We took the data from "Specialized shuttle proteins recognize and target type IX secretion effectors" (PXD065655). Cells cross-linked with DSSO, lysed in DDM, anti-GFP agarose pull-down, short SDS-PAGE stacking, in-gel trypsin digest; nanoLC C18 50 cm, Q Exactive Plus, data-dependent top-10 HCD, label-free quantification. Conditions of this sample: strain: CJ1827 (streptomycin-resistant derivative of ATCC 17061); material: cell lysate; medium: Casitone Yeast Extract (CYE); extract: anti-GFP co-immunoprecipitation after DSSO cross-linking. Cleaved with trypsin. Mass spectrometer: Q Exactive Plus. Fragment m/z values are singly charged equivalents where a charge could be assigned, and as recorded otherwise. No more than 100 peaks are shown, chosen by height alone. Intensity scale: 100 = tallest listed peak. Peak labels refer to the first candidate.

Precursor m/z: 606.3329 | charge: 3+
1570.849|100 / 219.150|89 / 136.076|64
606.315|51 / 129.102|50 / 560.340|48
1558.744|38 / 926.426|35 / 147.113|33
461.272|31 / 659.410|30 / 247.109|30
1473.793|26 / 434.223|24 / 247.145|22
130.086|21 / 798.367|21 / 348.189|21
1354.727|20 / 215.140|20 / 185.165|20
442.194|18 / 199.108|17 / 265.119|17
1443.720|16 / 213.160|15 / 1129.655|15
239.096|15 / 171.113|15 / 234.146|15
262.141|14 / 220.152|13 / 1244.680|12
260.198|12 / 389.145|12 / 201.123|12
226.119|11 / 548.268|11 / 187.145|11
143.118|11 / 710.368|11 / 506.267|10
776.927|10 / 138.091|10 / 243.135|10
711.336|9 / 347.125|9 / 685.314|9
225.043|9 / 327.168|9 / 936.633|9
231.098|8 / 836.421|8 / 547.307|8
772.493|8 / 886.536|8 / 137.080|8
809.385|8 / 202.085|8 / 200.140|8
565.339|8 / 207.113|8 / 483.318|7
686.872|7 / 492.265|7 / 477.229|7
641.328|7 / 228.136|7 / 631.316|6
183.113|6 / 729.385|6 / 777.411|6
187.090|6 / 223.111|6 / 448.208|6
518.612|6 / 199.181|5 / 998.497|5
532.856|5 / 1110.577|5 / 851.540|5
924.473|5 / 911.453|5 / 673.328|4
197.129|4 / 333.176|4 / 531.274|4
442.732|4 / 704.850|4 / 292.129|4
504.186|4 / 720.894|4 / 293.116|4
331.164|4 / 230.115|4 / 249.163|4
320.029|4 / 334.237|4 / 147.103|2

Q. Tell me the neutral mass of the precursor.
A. From (m/z − 1.00728) × 3 we get 1815.977 Da.

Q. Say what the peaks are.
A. 147.113 is y1, 234.146 is y2, 348.189 is y3, 461.272 is y4, 560.340 is y5, 659.410 is y6, 772.493 is y7, 886.536 is y8, 1129.655 is y10, 565.339 is y10^2, 1244.680 is y11, 686.872 is y12^2, 1473.793 is y13, 1570.849 is y14, 247.145 is b2, 129.102 is y1-H2O, 130.086 is y1-NH3, 331.164 is y3-NH3, 1354.727 is y12-H2O, 776.927 is y14-H2O^2, 777.411 is y14-NH3^2, 219.150 is a2, 327.168 is int PTQ, 442.194 is int PTQN(deam), 685.314 is int PTQN(deam)DK, 220.152 is a2+i

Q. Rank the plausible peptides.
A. VFPTQN(deam)DKNLVVINSK (95%)

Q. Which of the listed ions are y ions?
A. y1, y2, y3, y4, y5, y6, y7, y8, y10, y11, y12, y13 and y14.